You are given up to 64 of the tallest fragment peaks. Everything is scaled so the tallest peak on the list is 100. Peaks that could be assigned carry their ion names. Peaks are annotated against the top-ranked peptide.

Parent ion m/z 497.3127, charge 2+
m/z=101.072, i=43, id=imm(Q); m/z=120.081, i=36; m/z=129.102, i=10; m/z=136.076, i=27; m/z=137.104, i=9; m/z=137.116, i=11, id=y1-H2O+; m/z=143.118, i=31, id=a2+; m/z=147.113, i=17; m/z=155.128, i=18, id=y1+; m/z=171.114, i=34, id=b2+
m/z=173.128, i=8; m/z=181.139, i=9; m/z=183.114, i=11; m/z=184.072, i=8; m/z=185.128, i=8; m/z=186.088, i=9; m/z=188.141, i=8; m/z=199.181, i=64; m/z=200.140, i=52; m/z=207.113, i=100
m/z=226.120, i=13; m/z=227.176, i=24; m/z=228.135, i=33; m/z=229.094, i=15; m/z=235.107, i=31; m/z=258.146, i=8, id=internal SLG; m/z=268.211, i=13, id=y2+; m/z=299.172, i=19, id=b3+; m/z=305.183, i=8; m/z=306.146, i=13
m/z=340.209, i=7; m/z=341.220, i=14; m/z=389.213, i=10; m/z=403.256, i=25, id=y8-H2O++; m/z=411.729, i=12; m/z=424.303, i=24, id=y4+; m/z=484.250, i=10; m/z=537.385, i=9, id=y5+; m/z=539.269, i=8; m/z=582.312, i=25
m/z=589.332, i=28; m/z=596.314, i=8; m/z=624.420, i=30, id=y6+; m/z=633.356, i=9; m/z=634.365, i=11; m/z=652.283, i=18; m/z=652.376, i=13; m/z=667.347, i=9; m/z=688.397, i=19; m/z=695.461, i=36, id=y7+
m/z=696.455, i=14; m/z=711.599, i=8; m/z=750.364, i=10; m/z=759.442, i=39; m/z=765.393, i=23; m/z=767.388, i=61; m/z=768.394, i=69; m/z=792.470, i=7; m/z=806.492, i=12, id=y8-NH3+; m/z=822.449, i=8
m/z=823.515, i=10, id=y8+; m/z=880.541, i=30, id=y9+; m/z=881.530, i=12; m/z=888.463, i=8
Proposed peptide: LGQASLGVIK[Label:13C(6)15N(2)]
Confidence: near certain
Modifications: a heavy SILAC label on K10; Matched intensity: 27%; Backbone bonds with an ion: 8 of 9; Protein match: Nucleolar complex protein 3 homolog (NOC3L, Q8WTT2); Organism: Homo sapiens

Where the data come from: The sample under study is from Homo sapiens. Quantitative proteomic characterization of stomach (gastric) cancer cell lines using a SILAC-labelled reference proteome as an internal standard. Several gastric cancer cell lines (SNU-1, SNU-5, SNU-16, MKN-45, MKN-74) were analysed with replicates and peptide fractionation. Experimental condition: strain: MKN-74; material: cells; health: stomach cancer; fraction: fraction 7. The digest was prepared with trypsin. Precursors were fragmented using HCD; instrument: Q Exactive.